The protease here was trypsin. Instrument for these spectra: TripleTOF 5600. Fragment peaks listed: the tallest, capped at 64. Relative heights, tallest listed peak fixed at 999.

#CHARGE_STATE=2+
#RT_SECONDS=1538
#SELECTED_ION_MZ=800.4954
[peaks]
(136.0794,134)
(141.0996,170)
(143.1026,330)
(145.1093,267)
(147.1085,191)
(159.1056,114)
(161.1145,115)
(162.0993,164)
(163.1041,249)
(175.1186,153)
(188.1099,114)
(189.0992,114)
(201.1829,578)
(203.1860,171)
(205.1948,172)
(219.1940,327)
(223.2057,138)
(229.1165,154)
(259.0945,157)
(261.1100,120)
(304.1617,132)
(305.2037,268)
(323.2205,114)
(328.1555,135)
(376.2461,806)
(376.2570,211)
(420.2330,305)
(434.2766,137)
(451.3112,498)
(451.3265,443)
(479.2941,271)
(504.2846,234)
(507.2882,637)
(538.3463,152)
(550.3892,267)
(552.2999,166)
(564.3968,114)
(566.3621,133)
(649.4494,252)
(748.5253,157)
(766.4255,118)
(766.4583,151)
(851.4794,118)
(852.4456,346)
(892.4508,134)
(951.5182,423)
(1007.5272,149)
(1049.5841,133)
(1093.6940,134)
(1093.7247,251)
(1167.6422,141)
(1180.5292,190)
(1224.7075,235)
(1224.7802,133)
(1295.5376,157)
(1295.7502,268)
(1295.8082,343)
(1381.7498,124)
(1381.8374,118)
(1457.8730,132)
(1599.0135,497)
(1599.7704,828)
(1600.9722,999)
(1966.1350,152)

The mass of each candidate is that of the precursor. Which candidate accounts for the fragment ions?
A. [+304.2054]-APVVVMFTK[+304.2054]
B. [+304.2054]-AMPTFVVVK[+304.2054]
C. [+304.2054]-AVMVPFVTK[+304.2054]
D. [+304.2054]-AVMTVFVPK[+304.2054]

B; [+304.2054]-AMPTFVVVK[+304.2054]. Tally of matched b and y ions: 2 for A, 9 for B, 2 for C and 2 for D.

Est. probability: 99%
Fragment annotation:
| m/z | ion |
|---|---|
| 451.3112 | y1 |
| 550.3892 | y2 |
| 649.4494 | y3 |
| 748.5253 | y4 |
| 1093.6940 | y7 |
| 1224.7075 | y8 |
| 376.2461 | b1 |
| 507.2882 | b2 |
| 852.4456 | b5 |
| 951.5182 | b6 |
| 538.3463 | y7-H2O++ |
| 479.2941 | a2 |